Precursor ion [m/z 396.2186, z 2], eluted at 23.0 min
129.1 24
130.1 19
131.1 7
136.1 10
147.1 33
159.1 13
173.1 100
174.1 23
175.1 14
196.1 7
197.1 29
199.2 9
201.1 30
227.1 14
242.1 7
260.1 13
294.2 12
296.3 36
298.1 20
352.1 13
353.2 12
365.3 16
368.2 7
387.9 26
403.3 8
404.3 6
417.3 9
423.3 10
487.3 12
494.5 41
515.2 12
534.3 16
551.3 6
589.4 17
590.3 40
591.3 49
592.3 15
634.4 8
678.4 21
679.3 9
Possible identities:
#1 ISPEAFK (confidence 85%)
#2 something unlisted (confidence 15%)
Mods: none
Molecular formula: C37H58N8O11
Theoretical neutral mass: 790.4225 Da
Precursor neutral mass: 790.423 Da
Ion assignments: 147.1 (y1), 294.2 (y2), 365.3 (y3), 591.3 (y5), 296.3 (y5++), 678.4 (y6), 201.1 (b2), 298.1 (b3), 129.1 (y1-H2O), 173.1 (a2), 592.3 (y5 iso1), 679.3 (y6 iso1)

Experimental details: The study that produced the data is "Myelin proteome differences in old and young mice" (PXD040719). organism=Mus musculus. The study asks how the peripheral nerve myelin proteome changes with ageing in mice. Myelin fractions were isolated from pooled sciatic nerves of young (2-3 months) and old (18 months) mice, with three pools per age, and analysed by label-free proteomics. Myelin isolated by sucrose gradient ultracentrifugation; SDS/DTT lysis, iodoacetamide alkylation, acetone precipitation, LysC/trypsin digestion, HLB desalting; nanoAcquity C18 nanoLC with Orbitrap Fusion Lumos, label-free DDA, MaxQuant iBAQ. The sample: strain: C57BL/6J; material: sciatic nerve myelin fraction (pooled nerves); extract: myelin isolated by sucrose gradient ultracentrifugation. Protease for the digest: trypsin. Mass spectrometer: Orbitrap Fusion Lumos. Fragmentation method: HCD. Low-resolution MS/MS; allow 0.5 m/z on fragment masses.